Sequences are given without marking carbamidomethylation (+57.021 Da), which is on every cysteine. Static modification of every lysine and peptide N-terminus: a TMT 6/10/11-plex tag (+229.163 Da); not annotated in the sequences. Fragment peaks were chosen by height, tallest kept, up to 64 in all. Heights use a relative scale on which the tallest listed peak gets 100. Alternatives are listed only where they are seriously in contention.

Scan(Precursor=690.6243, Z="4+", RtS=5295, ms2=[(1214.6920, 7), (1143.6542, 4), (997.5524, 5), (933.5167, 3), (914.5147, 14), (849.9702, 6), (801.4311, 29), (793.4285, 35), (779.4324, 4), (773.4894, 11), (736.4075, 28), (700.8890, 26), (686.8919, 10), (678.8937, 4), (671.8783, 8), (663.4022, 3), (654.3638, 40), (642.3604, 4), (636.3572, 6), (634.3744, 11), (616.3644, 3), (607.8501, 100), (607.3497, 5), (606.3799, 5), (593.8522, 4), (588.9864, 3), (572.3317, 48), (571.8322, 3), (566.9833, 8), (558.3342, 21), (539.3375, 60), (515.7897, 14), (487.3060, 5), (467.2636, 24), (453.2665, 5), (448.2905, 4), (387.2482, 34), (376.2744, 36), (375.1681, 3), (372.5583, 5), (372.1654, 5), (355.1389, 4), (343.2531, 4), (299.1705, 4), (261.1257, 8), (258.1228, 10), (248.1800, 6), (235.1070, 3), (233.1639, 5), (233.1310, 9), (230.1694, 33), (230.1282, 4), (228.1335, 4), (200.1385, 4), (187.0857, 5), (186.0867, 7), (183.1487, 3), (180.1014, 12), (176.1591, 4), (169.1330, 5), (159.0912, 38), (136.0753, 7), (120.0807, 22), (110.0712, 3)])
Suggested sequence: KADCPIAWANLM[Oxidation]LFDYK (99%)
Modifications: oxidation on M12
Elemental formula: C119[13C]12H202N25[15N]3O32S2
Theoretical neutral mass: 2758.4795 Da
Mass error: -4.1 ppm
Backbone bonds with an ion: 14 of 16
Order taken from the database: K1-D3
Fragment annotation: 607.8501 is b7++; 539.3375 is y2; 572.3317 is b6++; 654.3638 is y3; 159.0912 is Imm-W; 376.2744 is y1; 793.4285 is b10++; 387.2482 is b3++; 230.1694 is tag ion; 801.4311 is y4; 736.4075 is b9++; 700.8890 is b8++; 467.2636 is b4++; 120.0807 is Imm-F; 914.5147 is y5; 515.7897 is b5++; 773.4894 is b3; 258.1228 is internal-AW; 233.1310 is internal-LM[Oxidation]-CO; 261.1257 is internal-LM[Oxidation]; 136.0753 is Imm-Y; 186.0867 is internal-AN; 1214.6920 is b7; 849.9702 is b11++; 636.3572 is y3-H2O; 372.1654 is internal-WAN; 997.5524 is y6-CH4SO; 230.1282 is internal-AW-CO; 1143.6542 is b6; 200.1385 is internal-NL-CO; 228.1335 is internal-NL; 299.1705 is internal-ANL; 375.1681 is internal-NLM[Oxidation]; 933.5167 is b4

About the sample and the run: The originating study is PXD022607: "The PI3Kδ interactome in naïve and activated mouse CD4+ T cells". Biological source: Mus musculus. Sample details: material: CD4+ T cell blasts; extract: streptavidin affinity purification; mixed: p110δ-AviTag vs control pull-down, unstimulated vs TCR-stimulated. Digestion was done with trypsin. Spectra were acquired by HCD fragmentation; the instrument was Q Exactive Plus.